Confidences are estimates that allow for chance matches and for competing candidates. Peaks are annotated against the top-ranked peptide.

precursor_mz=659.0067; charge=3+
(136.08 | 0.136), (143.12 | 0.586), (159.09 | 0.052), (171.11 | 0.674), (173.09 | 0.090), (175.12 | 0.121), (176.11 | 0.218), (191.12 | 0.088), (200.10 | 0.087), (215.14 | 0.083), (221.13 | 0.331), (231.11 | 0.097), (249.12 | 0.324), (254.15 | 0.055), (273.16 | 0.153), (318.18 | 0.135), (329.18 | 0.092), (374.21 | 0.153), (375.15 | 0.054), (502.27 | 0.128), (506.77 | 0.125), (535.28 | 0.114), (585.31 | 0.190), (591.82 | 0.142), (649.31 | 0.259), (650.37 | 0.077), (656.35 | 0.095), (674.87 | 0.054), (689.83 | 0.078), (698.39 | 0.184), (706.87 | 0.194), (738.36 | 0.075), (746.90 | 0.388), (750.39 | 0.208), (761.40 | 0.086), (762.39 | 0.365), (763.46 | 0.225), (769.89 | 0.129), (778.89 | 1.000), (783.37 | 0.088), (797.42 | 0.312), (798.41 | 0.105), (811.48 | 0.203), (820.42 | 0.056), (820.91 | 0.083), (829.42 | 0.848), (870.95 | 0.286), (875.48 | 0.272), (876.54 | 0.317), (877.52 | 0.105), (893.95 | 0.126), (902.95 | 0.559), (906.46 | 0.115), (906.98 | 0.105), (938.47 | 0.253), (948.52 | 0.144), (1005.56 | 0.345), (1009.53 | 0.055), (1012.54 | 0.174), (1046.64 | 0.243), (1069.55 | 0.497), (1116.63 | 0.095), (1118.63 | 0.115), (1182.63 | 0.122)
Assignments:
175.12  y1 +R
374.21  y4 +AAG
502.27  y5 +Q
649.31  y6 +M(+15.99)
762.39  y7 +I
875.48  y8 +L
1012.54  y9 +H
506.77  y9^2
1069.55  y10 +G
535.28  y10^2
1182.63  y11 +I
591.82  y11^2
656.35  y12^2 +E
706.87  y13^2 +T
750.39  y14^2 +S
778.89  y15^2 +G
829.42  y16^2 +T
902.95  y17^2 +F
938.47  y18^2 +A
171.11  b2 +VA
318.18  b3 +F
906.46  b9
585.31  y6-CH4SO
698.39  y7-CH4SO
811.48  y8-CH4SO
1005.56  y10-CH4SO
674.87  y13-CH4SO^2
746.90  y15-CH4SO^2
769.89  y15-H2O^2
797.42  y16-CH4SO^2
820.42  y16-H2O^2
820.91  y16-NH3^2
870.95  y17-CH4SO^2
893.95  y17-H2O^2
143.12  a2
200.10  internal QA
221.13  internal FT-CO
231.11  internal FT-H2O
249.12  internal FT
375.15  internal GSTE
Sequence: VAFTGSTEIGHLIM(+15.99)QAAGR [high]
PTMs: oxidation on M14; Molecular formula: C85H139N25O27S; Precursor error: -0.5 ppm; Explained intensity: 78%; Taxon: Nasonia vitripennis; Precursor neutral mass: 1973.998 Da; Residues whose order the peaks leave open: A16-G18

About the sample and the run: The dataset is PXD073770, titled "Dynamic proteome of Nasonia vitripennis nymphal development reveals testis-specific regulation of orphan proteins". Sampled organism(s): Nasonia vitripennis. Enzymatic digestion was performed using trypsin. Spectra from Q Exactive HF.